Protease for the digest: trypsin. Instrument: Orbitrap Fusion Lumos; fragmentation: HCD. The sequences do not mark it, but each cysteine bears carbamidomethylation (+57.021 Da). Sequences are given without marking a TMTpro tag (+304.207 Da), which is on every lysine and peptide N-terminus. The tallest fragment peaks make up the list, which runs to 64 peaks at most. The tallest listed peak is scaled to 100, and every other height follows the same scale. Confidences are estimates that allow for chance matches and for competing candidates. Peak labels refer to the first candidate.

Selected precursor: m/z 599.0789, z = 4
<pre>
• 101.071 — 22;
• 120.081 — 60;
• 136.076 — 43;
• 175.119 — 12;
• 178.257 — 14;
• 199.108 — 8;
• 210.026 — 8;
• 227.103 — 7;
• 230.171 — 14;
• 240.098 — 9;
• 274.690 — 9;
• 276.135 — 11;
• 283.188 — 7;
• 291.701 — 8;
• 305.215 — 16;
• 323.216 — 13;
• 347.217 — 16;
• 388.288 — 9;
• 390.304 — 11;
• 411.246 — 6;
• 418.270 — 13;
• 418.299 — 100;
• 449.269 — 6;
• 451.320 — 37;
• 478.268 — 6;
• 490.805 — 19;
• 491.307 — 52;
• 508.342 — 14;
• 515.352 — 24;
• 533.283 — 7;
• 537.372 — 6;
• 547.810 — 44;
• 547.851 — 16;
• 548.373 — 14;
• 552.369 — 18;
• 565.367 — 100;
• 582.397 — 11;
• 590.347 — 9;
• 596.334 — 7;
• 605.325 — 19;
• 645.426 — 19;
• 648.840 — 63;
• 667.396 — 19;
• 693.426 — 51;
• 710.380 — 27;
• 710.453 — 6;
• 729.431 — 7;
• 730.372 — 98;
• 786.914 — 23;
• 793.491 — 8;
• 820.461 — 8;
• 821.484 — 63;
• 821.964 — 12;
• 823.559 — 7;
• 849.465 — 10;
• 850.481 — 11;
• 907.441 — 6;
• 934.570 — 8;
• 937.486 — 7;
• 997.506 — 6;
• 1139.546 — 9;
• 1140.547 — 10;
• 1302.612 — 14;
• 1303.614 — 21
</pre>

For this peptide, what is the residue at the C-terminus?
Arginine [R].

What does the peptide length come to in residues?
Number of residues: 15.

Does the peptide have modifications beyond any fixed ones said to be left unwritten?
Nope.

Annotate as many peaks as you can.
101.071: imm. Q; 120.081: imm. F; 136.076: imm. Y; 175.119: y1; 276.135: internal-FQ; 305.215: tag ion; 390.304: a1; 418.270: y4^2; 418.299: b1; 537.372: a2; 547.810: y7^2; 565.367: b2; 605.325: y8^2; 648.840: y9^2; 693.426: b3; 730.372: y10^2; 786.914: y11^2; 793.491: a4; 821.484: b4; 934.570: b5

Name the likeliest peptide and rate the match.
#1 LFQQIYSDGSDEVKR	99%

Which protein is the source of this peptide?
Protein SGT1 homolog (Sugt1, Q9CX34), residues 283 to 297.